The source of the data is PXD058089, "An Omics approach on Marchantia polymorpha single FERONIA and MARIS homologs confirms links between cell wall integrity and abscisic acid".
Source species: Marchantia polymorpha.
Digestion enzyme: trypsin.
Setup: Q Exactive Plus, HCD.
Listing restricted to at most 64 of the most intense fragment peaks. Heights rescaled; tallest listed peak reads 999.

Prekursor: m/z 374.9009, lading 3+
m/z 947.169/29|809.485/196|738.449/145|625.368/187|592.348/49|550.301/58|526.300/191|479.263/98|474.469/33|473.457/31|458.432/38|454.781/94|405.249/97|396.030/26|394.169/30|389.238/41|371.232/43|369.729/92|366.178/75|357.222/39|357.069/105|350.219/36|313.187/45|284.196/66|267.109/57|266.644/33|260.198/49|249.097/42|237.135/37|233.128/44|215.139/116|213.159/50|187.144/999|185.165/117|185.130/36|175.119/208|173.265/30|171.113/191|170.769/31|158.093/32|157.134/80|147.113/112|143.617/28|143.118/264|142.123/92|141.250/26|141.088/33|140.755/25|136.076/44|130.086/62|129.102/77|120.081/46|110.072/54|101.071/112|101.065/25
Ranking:
1. TIVALVHELK (high)
Modifications: none; Calculated monoisotopic mass: 1121.6808 Da; Explained intensity: 75%; Backbone bonds with an ion: 8 of 9; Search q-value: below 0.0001; Protein match: RuBisCO large subunit-binding protein subunit beta, chloroplastic (AXG93_3040s1370, A0A176VZV5); Protein positions: 191-200; Observed mass: 1121.681 Da
Ion assignments: 110.072 -> H immonium | 129.102 -> y(1)-H2O | 130.086 -> y(1)-NH3 | 143.118 -> int VA-CO | 147.113 -> y(1) | 157.134 -> int AL-CO | 171.113 -> int VA | 185.130 -> int AL | 185.165 -> int IV-CO | 187.144 -> a(2) | 213.159 -> int IV | 215.139 -> b(2) | 237.135 -> int VH | 249.097 -> int HE-H2O | 260.198 -> y(2) | 267.109 -> int HE | 284.196 -> int IVA | 313.187 -> y(5)++ | 350.219 -> int LVH | 366.178 -> int VHE | 369.729 -> y(6)++ | 371.232 -> y(3)-H2O | 389.238 -> y(3) | 405.249 -> y(7)++ | 454.781 -> y(8)++ | 479.263 -> int LVHE | 526.300 -> y(4) | 625.368 -> y(5) | 738.449 -> y(6) | 809.485 -> y(7)